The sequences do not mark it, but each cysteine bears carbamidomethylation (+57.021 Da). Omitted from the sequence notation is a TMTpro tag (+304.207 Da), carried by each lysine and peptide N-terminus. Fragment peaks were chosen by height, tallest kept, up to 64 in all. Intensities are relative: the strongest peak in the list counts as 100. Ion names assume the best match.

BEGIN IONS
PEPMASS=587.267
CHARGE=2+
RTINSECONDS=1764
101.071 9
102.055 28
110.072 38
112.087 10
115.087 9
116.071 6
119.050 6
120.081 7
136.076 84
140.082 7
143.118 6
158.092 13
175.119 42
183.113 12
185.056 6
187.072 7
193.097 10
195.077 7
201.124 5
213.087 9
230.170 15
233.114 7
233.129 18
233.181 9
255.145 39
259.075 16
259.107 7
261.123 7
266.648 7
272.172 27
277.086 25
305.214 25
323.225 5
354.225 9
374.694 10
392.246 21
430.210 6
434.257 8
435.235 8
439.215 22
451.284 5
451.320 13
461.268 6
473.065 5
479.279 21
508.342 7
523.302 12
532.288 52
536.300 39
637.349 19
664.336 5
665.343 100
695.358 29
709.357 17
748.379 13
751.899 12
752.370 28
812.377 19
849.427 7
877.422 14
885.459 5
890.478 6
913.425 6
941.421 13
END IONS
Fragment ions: 102.06 -> immonium E, 233.11 -> y2, 305.21 -> whole tag, 392.25 -> b1, 451.28 -> a2, 461.27 -> b2-18, 479.28 -> b2, 536.30 -> b3, 637.35 -> a4, 665.34 -> b4, 748.38 -> b5-64, 812.38 -> b5, 877.42 -> b6-64, 913.43 -> a6, 941.42 -> b6
Top hit: SSGEM(ox)EVD (prob. 99%)
Calculated mass: 1172.5192 Da
Protein match: Heat shock 70 kDa protein 4L (HSPA4L, O95757)
Residues: 832-839
Organism: Homo sapiens
Neutral mass: 1172.519 Da
Residues whose order the peaks leave open: V7-D8

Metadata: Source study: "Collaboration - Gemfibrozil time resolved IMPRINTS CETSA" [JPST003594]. The biological source of the sample is Homo sapiens. Sample conditions: strain: PC3; fraction: 12. Proteins were subjected to digestion with trypsin. The peptide ions were fragmented by HCD; the mass spectrometer was Q Exactive.